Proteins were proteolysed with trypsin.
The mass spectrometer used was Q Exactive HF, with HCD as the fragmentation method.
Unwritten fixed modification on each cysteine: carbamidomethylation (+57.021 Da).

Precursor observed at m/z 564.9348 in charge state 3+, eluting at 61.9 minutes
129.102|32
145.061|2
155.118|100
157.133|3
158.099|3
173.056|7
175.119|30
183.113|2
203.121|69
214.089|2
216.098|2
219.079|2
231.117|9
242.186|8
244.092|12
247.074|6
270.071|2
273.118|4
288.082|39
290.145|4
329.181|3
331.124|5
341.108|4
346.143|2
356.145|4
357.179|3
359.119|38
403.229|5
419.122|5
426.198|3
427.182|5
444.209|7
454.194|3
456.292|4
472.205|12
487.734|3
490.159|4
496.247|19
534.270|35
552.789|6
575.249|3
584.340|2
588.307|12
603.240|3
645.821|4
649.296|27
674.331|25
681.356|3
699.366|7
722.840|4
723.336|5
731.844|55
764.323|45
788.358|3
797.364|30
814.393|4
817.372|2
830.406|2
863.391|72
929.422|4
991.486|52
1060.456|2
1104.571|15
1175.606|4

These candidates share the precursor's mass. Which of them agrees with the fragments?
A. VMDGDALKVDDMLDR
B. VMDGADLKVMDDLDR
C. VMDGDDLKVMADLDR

Option: A; peptide: VMDGDALKVDDMLDR.

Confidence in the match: 99%
Assigned peaks: 863.391: y7, 203.121: a2, 731.844: y13^2, 991.486: y8, 764.323: y6, 288.082: int. DGD, 359.119: int. DGDA, 534.270: y4, 797.364: y14^2, 175.119: y1, 649.296: y5, 674.331: y12^2, 496.247: y8^2, 1104.571: y9, 588.307: y10^2, 244.092: int. GDA, 231.117: b2, 242.186: int. LK, 173.056: int. DG, 247.074: int. MD, 552.789: y9^2, 419.122: int. MDGD, 403.229: y3, 723.336: y13-NH3^2, 722.840: y13-H2O^2, 1175.606: y10, 645.821: y11^2, 290.145: y2, 273.118: y2-NH3, 357.179: int. GDAL, 788.358: y14-H2O^2, 487.734: y8-NH3^2, 830.406: b8, 346.143: b3, 145.061: int. DG-CO, 219.079: int. MD-CO